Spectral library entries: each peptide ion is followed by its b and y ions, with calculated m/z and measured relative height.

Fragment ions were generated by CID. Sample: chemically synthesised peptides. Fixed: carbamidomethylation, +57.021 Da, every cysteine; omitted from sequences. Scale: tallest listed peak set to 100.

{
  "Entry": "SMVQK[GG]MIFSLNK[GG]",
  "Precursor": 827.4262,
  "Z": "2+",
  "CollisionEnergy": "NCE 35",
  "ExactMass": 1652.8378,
  "MZ": [261.156, 318.148, 375.199, 446.207, 483.758, 488.283, 540.272, 575.315, 640.331, 668.856, 688.345, 697.352, 718.390, 722.383, 819.385, 835.467, 932.469, 966.508, 1079.538, 1166.570, 1208.646, 1279.654, 1336.704, 1393.697, 1435.773],
  "intensity": [21, 5, 47, 5, 2, 19, 4, 83, 1, 14, 22, 2, 32, 100, 28, 14, 70, 37, 88, 19, 21, 38, 6, 26, 2],
  "annotation": ["y1", "b3", "y2", "b4", "y7(2+)", "y3", "b8(2+)", "y4", "b10(2+)", "y9(2+)", "b5", "b11(2+)", "y10(2+)", "y5", "b6", "y6", "b7", "y7", "b8", "b9", "y8", "b10", "y9", "b11", "y10"]
}

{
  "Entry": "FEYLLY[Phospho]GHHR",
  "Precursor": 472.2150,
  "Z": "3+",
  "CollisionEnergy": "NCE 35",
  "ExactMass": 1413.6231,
  "MZ": [277.118, 375.148, 431.690, 440.182, 488.232, 569.763, 620.763, 634.285, 749.288, 862.372],
  "intensity": [15, 2, 8, 4, 9, 100, 1, 5, 1, 1],
  "annotation": ["b2", "y5(2+)", "y6(2+)", "b3", "y7(2+)", "y8(2+)", "b9(2+)", "y9(2+)", "y5", "y6"]
}

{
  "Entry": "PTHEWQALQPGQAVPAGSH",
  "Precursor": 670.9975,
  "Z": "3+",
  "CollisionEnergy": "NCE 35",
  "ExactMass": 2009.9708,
  "MZ": [234.614, 284.148, 300.130, 326.148, 336.167, 383.696, 390.177, 412.206, 425.696, 460.733, 465.209, 468.220, 482.238, 524.762, 546.267, 567.289, 581.304, 594.793, 616.823, 623.304, 638.326, 651.289, 687.333, 722.852, 766.384, 772.386, 773.892, 779.347, 820.913, 823.406, 850.384, 856.431, 884.942, 920.458, 928.458, 963.468, 1048.517, 1091.527],
  "intensity": [2, 1, 2, 2, 1, 3, 3, 2, 9, 100, 6, 68, 15, 18, 82, 23, 4, 4, 4, 6, 22, 9, 16, 26, 7, 56, 14, 10, 2, 8, 13, 2, 5, 92, 7, 21, 3, 66],
  "annotation": ["y5(2+)", "y6(2+)", "y3", "b5(2+)", "b3", "y8(2+)", "b6(2+)", "y9(2+)", "b7(2+)", "y10(2+)", "b4", "y5", "b8(2+)", "y11(2+)", "b9(2+)", "y6", "y12(2+)", "b10(2+)", "y13(2+)", "b11(2+)", "y7", "b5", "b12(2+)", "b13(2+)", "y8", "b14(2+)", "y15(2+)", "b6", "b15(2+)", "y9", "b7", "b16(2+)", "b17(2+)", "y10", "b18(2+)", "b8", "y11", "b9"]
}

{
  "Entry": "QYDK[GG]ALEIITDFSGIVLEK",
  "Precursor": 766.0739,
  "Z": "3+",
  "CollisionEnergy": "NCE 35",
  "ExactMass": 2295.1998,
  "MZ": [276.155, 292.129, 329.710, 373.226, 389.239, 407.156, 417.211, 446.761, 481.733, 488.308, 504.274, 538.275, 554.798, 594.817, 601.392, 611.340, 645.340, 649.294, 658.413, 667.882, 702.854, 720.331, 732.403, 745.445, 776.388, 788.945, 819.904, 824.464, 833.415, 848.415, 892.514, 904.957, 945.533, 954.491, 962.458, 1003.046, 1007.541, 1011.033, 1075.542, 1084.578, 1108.589, 1188.626, 1221.672, 1289.674, 1334.757],
  "intensity": [10, 1, 4, 1, 40, 4, 2, 2, 10, 51, 4, 36, 10, 50, 19, 11, 38, 6, 100, 7, 42, 19, 7, 63, 4, 4, 28, 2, 18, 22, 51, 53, 28, 68, 20, 12, 59, 33, 57, 3, 81, 11, 15, 2, 1],
  "annotation": ["y2", "b2", "y6(2+)", "y7(2+)", "y3", "b3", "b6(2+)", "y8(2+)", "b7(2+)", "y4", "y9(2+)", "b8(2+)", "y10(2+)", "b9(2+)", "y5", "y11(2+)", "b10(2+)", "b4", "y6", "y12(2+)", "b11(2+)", "b5", "y13(2+)", "y7", "b12(2+)", "y14(2+)", "b13(2+)", "y15(2+)", "b6", "b14(2+)", "y8", "b15(2+)", "y16(2+)", "b16(2+)", "b7", "y17(2+)", "y9", "b17(2+)", "b8", "y18(2+)", "y10", "b9", "y11", "b10", "y12"]
}

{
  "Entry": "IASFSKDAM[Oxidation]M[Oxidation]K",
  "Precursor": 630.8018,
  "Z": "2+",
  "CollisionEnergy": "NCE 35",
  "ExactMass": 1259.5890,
  "MZ": [495.225, 512.221, 538.741, 557.749, 574.260, 749.383, 755.343, 842.375, 967.455, 989.443, 1076.475, 1114.491],
  "intensity": [13, 33, 100, 7, 27, 40, 20, 27, 7, 7, 20, 7],
  "annotation": ["y8(2+)", "y4", "y9(2+)", "b10(2+)", "y10(2+)", "b7", "y6", "y7", "b9", "y8", "y9", "b10"]
}

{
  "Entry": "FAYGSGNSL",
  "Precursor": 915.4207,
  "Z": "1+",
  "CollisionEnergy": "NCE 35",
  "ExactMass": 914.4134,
  "MZ": [382.176, 439.198, 477.230, 526.230, 534.252, 583.251, 697.315, 768.352, 784.326],
  "intensity": [1, 1, 8, 7, 24, 4, 100, 6, 23],
  "annotation": ["b3", "b4", "y5", "b5", "y6", "b6", "y7", "y8", "b8"]
}

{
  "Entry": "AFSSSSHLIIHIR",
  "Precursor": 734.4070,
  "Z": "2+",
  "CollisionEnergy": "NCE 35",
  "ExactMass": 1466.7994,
  "MZ": [219.113, 288.203, 306.145, 382.761, 393.177, 409.196, 425.262, 451.290, 480.209, 494.806, 538.346, 567.241, 581.838, 590.809, 625.354, 647.351, 651.430, 698.888, 704.300, 764.514, 817.384, 901.573, 930.468, 988.605, 1043.552, 1075.637, 1162.669, 1180.611, 1249.701, 1293.695],
  "intensity": [1, 12, 5, 2, 1, 1, 61, 8, 10, 7, 100, 3, 20, 3, 75, 5, 78, 20, 25, 58, 42, 52, 64, 35, 47, 19, 14, 14, 16, 16],
  "annotation": ["b2", "y2", "b3", "y6(2+)", "b4", "b8(2+)", "y3", "y7(2+)", "b5", "y8(2+)", "y4", "b6", "y10(2+)", "b11(2+)", "y11(2+)", "b12(2+)", "y5", "y12(2+)", "b7", "y6", "b8", "y7", "b9", "y8", "b10", "y9", "y10", "b11", "y11", "b12"]
}

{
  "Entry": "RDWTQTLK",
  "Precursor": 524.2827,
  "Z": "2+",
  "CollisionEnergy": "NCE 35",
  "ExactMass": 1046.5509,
  "MZ": [260.197, 272.135, 344.164, 361.245, 394.688, 451.230, 458.215, 489.303, 559.262, 590.351, 687.321, 776.430, 788.369, 891.457, 901.453],
  "intensity": [25, 22, 5, 19, 19, 3, 11, 7, 15, 7, 48, 27, 78, 8, 100],
  "annotation": ["y2", "b2", "b5(2+)", "y3", "b6(2+)", "b7(2+)", "b3", "y4", "b4", "y5", "b5", "y6", "b6", "y7", "b7"]
}

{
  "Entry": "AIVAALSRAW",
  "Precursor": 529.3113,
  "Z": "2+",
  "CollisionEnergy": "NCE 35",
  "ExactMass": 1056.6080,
  "MZ": [185.128, 205.097, 276.134, 284.197, 316.679, 352.198, 355.234, 387.716, 391.748, 426.271, 427.266, 432.235, 437.251, 493.793, 519.267, 539.355, 626.387, 632.352, 703.389, 774.426, 782.488, 853.525, 873.494],
  "intensity": [2, 37, 18, 5, 1, 1, 6, 1, 7, 14, 17, 19, 9, 7, 17, 13, 17, 17, 16, 10, 37, 100, 7],
  "annotation": ["b2", "y1", "y2", "b3", "y5(2+)", "y6(2+)", "b4", "y7(2+)", "b8(2+)", "b5", "b9(2+)", "y3", "y8(2+)", "y9(2+)", "y4", "b6", "b7", "y5", "y6", "y7", "b8", "b9", "y8"]
}

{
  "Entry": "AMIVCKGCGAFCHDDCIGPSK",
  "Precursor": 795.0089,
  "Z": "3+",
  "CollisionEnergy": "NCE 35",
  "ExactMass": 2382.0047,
  "MZ": [316.169, 331.198, 352.185, 380.696, 388.219, 415.237, 446.197, 460.711, 489.222, 501.303, 514.727, 524.740, 575.268, 594.742, 598.275, 661.334, 668.276, 678.290, 703.363, 732.306, 746.819, 760.384, 776.361, 804.333, 812.321, 840.832, 861.846, 891.388, 904.879, 920.415, 941.862, 977.437, 984.895, 998.404, 1026.914, 1028.447, 1034.429, 1048.474, 1075.441, 1090.971, 1118.957, 1156.491, 1188.477, 1195.542, 1335.546, 1355.573, 1406.583, 1463.604, 1680.656],
  "intensity": [11, 5, 2, 1, 15, 6, 3, 1, 2, 5, 10, 2, 4, 11, 3, 23, 21, 5, 13, 16, 11, 7, 46, 6, 7, 82, 17, 21, 43, 6, 5, 9, 100, 14, 21, 24, 95, 9, 2, 54, 5, 2, 9, 7, 3, 4, 2, 1, 3],
  "annotation": ["b3", "y3", "b6(2+)", "b7(2+)", "y4", "b4", "y8(2+)", "b8(2+)", "b9(2+)", "y5", "y9(2+)", "b10(2+)", "b5", "y10(2+)", "b11(2+)", "y6", "y11(2+)", "b12(2+)", "b6", "y13(2+)", "b13(2+)", "b7", "y7", "b14(2+)", "y14(2+)", "y15(2+)", "b15(2+)", "y8", "y16(2+)", "b8", "b16(2+)", "b9", "y17(2+)", "b17(2+)", "b18(2+)", "y9", "y18(2+)", "b10", "b19(2+)", "y19(2+)", "b20(2+)", "y20(2+)", "y10", "b11", "y11", "b12", "y12", "y13", "y15"]
}

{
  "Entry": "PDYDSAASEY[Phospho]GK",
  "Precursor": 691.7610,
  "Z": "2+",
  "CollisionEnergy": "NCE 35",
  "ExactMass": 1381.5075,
  "MZ": [204.134, 213.087, 367.641, 376.150, 447.164, 491.177, 504.190, 576.207, 578.209, 585.721, 643.235, 649.246, 663.239, 720.284, 734.276, 805.313, 807.316, 892.345, 936.358, 1007.372, 1170.435, 1179.388, 1236.409, 1285.462],
  "intensity": [2, 18, 2, 19, 32, 84, 4, 22, 17, 8, 11, 30, 91, 25, 63, 43, 10, 100, 14, 39, 55, 6, 3, 16],
  "annotation": ["y2", "b2", "y6(2+)", "b3", "y3", "b4", "y9(2+)", "y4", "b5", "y10(2+)", "y11(2+)", "b6", "y5", "b7", "y6", "y7", "b8", "y8", "b9", "y9", "y10", "b10", "b11", "y11"]
}

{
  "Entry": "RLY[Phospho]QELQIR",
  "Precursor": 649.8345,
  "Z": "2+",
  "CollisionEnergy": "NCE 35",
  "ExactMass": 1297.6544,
  "MZ": [270.192, 288.203, 385.665, 416.262, 442.207, 513.222, 529.346, 562.779, 641.281, 658.388, 770.323, 786.447, 883.407, 1011.466, 1029.476, 1124.550, 1142.561],
  "intensity": [3, 7, 2, 11, 2, 4, 33, 1, 100, 4, 37, 3, 22, 28, 7, 17, 9],
  "annotation": ["b2", "y2", "b5(2+)", "y3", "b6(2+)", "b3", "y4", "b8(2+)", "b4", "y5", "b5", "y6", "b6", "b7", "y7", "b8", "y8"]
}

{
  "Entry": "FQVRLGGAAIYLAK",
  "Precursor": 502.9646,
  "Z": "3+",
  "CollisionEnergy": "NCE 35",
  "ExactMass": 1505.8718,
  "MZ": [218.150, 247.652, 266.156, 276.134, 304.194, 331.234, 339.713, 351.208, 375.203, 403.742, 415.238, 450.756, 494.297, 531.304, 566.846, 588.830, 607.381, 616.380, 644.388, 645.372, 678.419, 680.409, 701.409, 749.456, 758.431, 806.477, 829.468, 863.499, 900.505],
  "intensity": [1, 1, 1, 22, 2, 2, 2, 2, 3, 1, 5, 5, 15, 2, 19, 2, 12, 100, 2, 2, 11, 27, 2, 1, 2, 2, 3, 2, 4],
  "annotation": ["y2", "y4(2+)", "b4(2+)", "b2", "y5(2+)", "y3", "y6(2+)", "b6(2+)", "b3", "y8(2+)", "b8(2+)", "b9(2+)", "y4", "b4", "y11(2+)", "b11(2+)", "y5", "y12(2+)", "b5", "b12(2+)", "y6", "y13(2+)", "b6", "y7", "b7", "y8", "b8", "y9", "b9"]
}